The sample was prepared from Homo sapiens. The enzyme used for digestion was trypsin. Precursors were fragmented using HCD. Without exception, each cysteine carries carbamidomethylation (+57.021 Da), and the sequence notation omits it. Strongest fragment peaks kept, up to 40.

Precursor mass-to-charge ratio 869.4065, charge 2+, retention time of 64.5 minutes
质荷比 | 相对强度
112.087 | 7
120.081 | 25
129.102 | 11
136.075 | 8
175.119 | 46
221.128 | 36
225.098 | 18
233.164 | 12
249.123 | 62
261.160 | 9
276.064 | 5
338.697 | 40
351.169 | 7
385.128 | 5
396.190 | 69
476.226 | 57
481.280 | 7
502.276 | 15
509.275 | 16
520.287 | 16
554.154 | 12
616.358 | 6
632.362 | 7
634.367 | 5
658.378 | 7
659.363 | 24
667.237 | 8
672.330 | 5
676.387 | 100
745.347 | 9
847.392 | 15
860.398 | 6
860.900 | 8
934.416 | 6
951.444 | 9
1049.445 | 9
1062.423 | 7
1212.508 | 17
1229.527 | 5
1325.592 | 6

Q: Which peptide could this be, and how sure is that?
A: TFFIYDCDPFTRR
ID confidence: 99%
Lower-ranked matches: none in contention

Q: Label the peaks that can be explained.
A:
- 112.087: immonium R-17
- 120.081: immonium F
- 136.075: immonium Y
- 175.119: y1
- 221.128: a2
- 233.164: int FI-28
- 249.123: b2
- 261.160: int FI
- 276.064: int DC
- 396.190: b3
- 476.226: y7^2
- 481.280: a4
- 502.276: int PFTR
- 509.275: b4
- 554.154: int YDCD
- 658.378: y5-18
- 659.363: y5-17
- 676.387: y5
- 745.347: y11^2
- 860.398: precursor-18^2
- 860.900: precursor-18^2 M+1
- 934.416: y7-17
- 951.444: y7
- 1049.445: y8-17
- 1062.423: b8
- 1212.508: y9-17
- 1229.527: y9
- 1325.592: y10-17

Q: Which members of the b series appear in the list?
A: b2, b3, b4 and b8.

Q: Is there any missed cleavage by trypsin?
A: 1: after R12.